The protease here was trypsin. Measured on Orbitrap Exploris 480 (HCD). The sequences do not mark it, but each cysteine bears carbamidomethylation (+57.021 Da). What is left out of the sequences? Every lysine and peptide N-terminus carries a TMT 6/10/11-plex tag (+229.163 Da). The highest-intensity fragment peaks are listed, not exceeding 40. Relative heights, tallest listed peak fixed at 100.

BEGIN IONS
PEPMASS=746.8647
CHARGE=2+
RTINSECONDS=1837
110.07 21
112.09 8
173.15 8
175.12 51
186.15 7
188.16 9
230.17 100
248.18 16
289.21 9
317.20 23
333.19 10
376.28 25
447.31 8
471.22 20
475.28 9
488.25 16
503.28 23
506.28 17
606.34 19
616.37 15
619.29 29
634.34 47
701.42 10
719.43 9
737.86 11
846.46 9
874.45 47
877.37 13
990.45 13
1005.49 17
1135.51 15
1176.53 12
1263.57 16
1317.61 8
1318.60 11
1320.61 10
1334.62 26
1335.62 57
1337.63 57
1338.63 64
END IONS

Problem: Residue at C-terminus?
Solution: Arginine (R).

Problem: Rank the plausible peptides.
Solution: SWIEEMPSER - 90%

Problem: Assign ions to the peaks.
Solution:
m/z 112.09: immonium R-NH3
m/z 175.12: y1
m/z 230.17: whole tag
m/z 289.21: a1
m/z 317.20: b1
m/z 471.22: y4-NH3
m/z 475.28: a2
m/z 488.25: y4
m/z 503.28: b2
m/z 616.37: b3
m/z 619.29: y5
m/z 737.86: parent-H2O++
m/z 846.46: a5
m/z 874.45: b5
m/z 877.37: y7
m/z 990.45: y8
m/z 1005.49: b6
m/z 1176.53: y9

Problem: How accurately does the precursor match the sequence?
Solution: By calculation the m/z is 746.8688, which means an error of -5.5 ppm.

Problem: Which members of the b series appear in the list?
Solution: b1, b2, b3, b5 and b6.

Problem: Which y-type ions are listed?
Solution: y1, y4, y5, y7, y8 and y9.